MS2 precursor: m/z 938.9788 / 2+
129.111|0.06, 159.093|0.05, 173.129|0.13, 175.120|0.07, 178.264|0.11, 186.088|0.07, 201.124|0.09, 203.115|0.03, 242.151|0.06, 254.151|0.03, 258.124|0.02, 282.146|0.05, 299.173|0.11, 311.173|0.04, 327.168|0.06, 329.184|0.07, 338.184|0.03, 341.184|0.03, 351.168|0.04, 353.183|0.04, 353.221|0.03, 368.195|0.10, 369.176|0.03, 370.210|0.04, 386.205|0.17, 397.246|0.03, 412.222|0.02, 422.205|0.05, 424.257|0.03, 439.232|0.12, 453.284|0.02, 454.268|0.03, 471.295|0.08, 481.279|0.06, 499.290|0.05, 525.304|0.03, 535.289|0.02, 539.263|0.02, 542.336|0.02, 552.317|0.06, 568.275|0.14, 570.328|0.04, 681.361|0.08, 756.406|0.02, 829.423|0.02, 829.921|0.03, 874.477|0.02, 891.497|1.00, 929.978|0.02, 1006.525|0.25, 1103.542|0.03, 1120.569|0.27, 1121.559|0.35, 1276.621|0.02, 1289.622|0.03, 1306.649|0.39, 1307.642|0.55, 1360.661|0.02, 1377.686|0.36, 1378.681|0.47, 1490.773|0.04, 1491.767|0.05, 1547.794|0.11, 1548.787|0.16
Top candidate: SLQGLAWN(+0.98)DPIIETYR (80%); or SLQGLAWNDPIIETYR at M+1 (15%)
Organism: Rhizobium etli
Peaks accounted for, taking the likeliest candidate:
129.111|0.06 [unassigned], 159.093|0.05 [Imm-W], 173.129|0.13 [a2], 175.120|0.07 [y1], 178.264|0.11 [unassigned], 186.088|0.07 [internal QG], 201.124|0.09 [b2], 203.115|0.03 [unassigned], 242.151|0.06 [internal LQ], 254.151|0.03 [unassigned], 258.124|0.02 [internal AW], 282.146|0.05 [unassigned], 299.173|0.11 [internal LQG], 311.173|0.04 [b3-18], 327.168|0.06 [unassigned], 329.184|0.07 [b3], 338.184|0.03 [y2], 341.184|0.03 [unassigned], 351.168|0.04 [unassigned], 353.183|0.04 [unassigned], 353.221|0.03 [unassigned], 368.195|0.10 [b4-18], 369.176|0.03 [b4-17], 370.210|0.04 [internal QGLA], 386.205|0.17 [b4], 397.246|0.03 [unassigned], 412.222|0.02 [unassigned], 422.205|0.05 [y3-17], 424.257|0.03 [unassigned], 439.232|0.12 [y3], 453.284|0.02 [unassigned], 454.268|0.03 [unassigned], 471.295|0.08 [a5], 481.279|0.06 [b5-18], 499.290|0.05 [b5], 525.304|0.03 [unassigned], 535.289|0.02 [unassigned], 539.263|0.02 [unassigned], 542.336|0.02 [a6], 552.317|0.06 [b6-18], 568.275|0.14 [y4], 570.328|0.04 [b6], 681.361|0.08 [y5], 756.406|0.02 [b7], 829.423|0.02 [unassigned], 829.921|0.03 [y14-18^2], 874.477|0.02 [y7-17], 891.497|1.00 [y7], 929.978|0.02 [precursor-18^2], 1006.525|0.25 [y8], 1103.542|0.03 [y9-18], 1120.569|0.27 [unassigned], 1121.559|0.35 [y9], 1276.621|0.02 [unassigned], 1289.622|0.03 [y10-18], 1306.649|0.39 [unassigned], 1307.642|0.55 [y10], 1360.661|0.02 [y11-18], 1377.686|0.36 [unassigned], 1378.681|0.47 [y11], 1490.773|0.04 [unassigned], 1491.767|0.05 [y12], 1547.794|0.11 [unassigned], 1548.787|0.16 [y13]

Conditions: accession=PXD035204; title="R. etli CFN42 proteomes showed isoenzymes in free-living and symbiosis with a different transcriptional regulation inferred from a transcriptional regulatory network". Species sampled: Rhizobium etli CFN 42. Conditions of this sample: strain: CFN42; material: bacteroids from root nodules; setting: symbiosis with Phaseolus vulgaris; time: 18 days post-inoculation. For digestion, trypsin was used. Which instrument and fragmentation? LTQ and HCD.